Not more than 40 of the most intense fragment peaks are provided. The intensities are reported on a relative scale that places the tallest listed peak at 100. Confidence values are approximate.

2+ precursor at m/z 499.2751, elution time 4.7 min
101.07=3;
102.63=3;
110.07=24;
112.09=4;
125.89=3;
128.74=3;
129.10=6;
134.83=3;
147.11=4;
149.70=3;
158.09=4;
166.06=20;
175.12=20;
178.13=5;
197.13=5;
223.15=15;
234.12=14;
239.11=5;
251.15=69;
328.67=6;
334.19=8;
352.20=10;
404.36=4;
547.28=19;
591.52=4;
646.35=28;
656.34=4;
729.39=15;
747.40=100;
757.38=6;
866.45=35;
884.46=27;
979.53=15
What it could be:
#1 LHTVLGSDR (confidence 99%)
Elemental formula: C42H72N14O14 | Intensity explained: 78% | Bonds covered: 5 of 8
Fragment matches: 110.07 = immonium H, 112.09 = immonium R-NH3, 158.09 = y1-NH3, 175.12 = y1, 223.15 = a2, 239.11 = internal-HT, 251.15 = b2, 334.19 = b3-H2O, 352.20 = b3, 547.28 = y5, 646.35 = y6, 729.39 = y7-H2O, 747.40 = y7, 866.45 = y8-H2O, 884.46 = y8

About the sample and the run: Digestion of the proteins employed trypsin. Acquisition was done on Orbitrap Fusion Lumos.